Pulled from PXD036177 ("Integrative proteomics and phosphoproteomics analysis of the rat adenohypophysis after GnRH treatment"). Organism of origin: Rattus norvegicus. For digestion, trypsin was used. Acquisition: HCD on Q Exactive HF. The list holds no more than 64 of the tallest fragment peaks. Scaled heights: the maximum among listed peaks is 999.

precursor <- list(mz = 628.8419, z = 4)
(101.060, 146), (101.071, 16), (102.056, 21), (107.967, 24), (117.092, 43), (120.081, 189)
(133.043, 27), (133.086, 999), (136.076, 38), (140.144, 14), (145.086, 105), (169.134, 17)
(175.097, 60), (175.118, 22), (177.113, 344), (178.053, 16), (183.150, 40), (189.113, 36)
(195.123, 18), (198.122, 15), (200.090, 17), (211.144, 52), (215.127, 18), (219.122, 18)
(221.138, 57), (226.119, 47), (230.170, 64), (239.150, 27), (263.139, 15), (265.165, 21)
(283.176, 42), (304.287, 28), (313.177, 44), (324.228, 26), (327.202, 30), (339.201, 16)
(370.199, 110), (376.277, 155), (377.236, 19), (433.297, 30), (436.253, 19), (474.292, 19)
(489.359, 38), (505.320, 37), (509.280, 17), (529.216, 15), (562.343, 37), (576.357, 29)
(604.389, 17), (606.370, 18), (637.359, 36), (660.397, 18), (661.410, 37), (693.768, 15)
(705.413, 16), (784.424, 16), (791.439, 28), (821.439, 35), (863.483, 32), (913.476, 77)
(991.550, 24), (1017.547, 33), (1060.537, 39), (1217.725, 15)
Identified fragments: 376.277 [y1 +K[TMT6plex]]; 489.359 [y2 +I]; 604.389 [y3 +D]; 661.410 [y4 +G]; 821.439 [y5 +C[Carbamidomethyl]]; 1017.547 [y7 +PV]; 509.280 [y7++]; 474.292 [b2 +[TMT6plex]-LM]; 637.359 [b3 +Y]; 784.424 [b4 +F]; 913.476 [b5 +E]; 1060.537 [b6 +F]; 791.439 [y12-H2O++]; 339.201 [QPL internal]; 436.253 [PQPL internal]; 101.071 [immonium Q]; 102.056 [immonium E]; 120.081 [immonium F]; 133.043 [immonium C(cam)]; 136.076 [immonium Y]; 230.170 [cleaved tag]
Sequence: [TMT6plex]-LMYFEFPQPLPVC[Carbamidomethyl]GDIK[TMT6plex] [confident, 99%]
Modifications: a TMT 6/10/11-plex tag on the N-terminus, carbamidomethylation on C13 and a TMT 6/10/11-plex tag on K17
Error: +2.9 ppm
Bonds covered: 11 of 16
Protein's organism: Rattus norvegicus
Residues whose order the peaks leave open: L1-M2, P7-L10, P11-V12